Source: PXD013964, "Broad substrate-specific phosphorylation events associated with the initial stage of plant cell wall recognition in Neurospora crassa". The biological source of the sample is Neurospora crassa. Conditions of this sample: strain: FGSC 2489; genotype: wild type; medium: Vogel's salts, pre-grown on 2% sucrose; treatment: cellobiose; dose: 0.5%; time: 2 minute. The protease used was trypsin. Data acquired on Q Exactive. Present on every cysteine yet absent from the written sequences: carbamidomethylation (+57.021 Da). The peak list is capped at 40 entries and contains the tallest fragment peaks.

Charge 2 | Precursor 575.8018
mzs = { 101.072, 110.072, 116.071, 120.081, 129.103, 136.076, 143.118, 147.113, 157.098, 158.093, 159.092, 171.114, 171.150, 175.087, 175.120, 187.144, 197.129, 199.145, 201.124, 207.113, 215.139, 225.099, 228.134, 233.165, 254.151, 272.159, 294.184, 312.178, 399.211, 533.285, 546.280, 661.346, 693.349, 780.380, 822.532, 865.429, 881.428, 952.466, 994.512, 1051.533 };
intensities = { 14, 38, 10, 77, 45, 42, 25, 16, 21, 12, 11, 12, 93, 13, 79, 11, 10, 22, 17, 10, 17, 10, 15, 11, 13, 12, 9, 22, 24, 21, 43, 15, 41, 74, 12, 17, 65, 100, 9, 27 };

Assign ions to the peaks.
y(1)+ = 175.120 | Imm-F = 120.081 | y(6)+ = 780.380 | y(7)+ = 881.428 | a(2)+ = 129.103 | y(4)+ = 546.280 | y(5)+ = 693.349 | Imm-H = 110.072 | y(9)+ = 1051.533 | internal-GL-CO = 143.118 | y(3)+ = 399.211 | y(2)+ = 312.178 | b(2)+ = 157.098 | internal-LT = 215.139 | internal-GLT-H2O = 254.151 | y(1)-NH3+ = 158.093 | internal-GLT = 272.159 | internal-GL = 171.114 | internal-LT-CO = 187.144 | internal-SH = 225.099 | internal-LT-H2O = 197.129 | y(8)+ = 994.512

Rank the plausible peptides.
1. VGLTSFFSHR (very strong, 99%)

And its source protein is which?
Nitrite reductase [NAD(P)H] (nit-6, P38681), residues 69 to 78.

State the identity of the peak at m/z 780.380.
m/z 780.380 corresponds to y(6)+, i.e. the last 6 residues (SFFSHR), charge 1+.

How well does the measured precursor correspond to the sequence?
The m/z should be 575.8038 in theory, so the error is -3.5 ppm.

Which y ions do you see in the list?
y1, y2, y3, y4, y5, y6, y7, y8 and y9.